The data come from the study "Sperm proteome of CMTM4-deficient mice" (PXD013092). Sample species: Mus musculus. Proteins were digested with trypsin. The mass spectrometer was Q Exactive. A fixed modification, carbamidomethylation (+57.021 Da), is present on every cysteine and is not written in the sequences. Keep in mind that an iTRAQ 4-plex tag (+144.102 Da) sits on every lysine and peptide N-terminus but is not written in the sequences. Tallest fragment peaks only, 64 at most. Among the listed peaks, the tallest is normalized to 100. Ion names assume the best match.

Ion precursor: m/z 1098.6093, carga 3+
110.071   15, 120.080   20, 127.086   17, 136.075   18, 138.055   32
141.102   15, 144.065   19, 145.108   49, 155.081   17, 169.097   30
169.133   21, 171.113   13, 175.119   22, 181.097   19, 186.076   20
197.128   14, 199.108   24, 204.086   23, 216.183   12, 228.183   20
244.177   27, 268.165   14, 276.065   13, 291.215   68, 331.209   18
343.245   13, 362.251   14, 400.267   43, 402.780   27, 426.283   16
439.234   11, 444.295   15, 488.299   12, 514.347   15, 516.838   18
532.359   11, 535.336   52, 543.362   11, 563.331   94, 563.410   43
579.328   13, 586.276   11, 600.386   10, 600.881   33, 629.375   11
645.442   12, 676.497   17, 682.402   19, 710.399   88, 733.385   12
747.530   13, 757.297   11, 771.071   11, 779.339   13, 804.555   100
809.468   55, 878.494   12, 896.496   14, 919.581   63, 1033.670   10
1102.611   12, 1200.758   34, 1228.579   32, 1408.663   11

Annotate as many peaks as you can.
  291.22 y1 +K
  563.41 y2 +K
  676.50 y3 +L
  747.53 y4 +A
  804.56 y5 +G
  402.78 y5^2+
  919.58 y6 +N(deam)
  516.84 y7^2+ +I
  1200.76 y9 +PA
  600.88 y9^2+
  244.18 b1 +V
  343.25 b2 +V
  400.27 b3 +G
  563.33 b4 +Y
  710.40 b5 +F
  809.47 b6 +V
  896.50 b7 +S
  1228.58 b10 +GCD
  878.49 b7-H2O
  1408.66 b12-H2O
  216.18 a1
  535.34 a4
  682.40 a5
  127.09 internal-GP-CO
  141.10 internal-PA-CO
  155.08 internal-GP
  169.10 internal-PA
  169.13 internal-PV-CO
  171.11 internal-GI
  181.10 internal-PT-H2O
  197.13 internal-PV
  199.11 internal-PT
  268.17 internal-IGP
  276.07 internal-CD
  514.35 internal-GALK
  120.08 imm(F)
  136.08 imm(Y)
  145.11 whole tag

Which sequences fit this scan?
VVGYFVSGCDPTIMGIGPVPAIN(deam)GALKK
Match confidence: 99%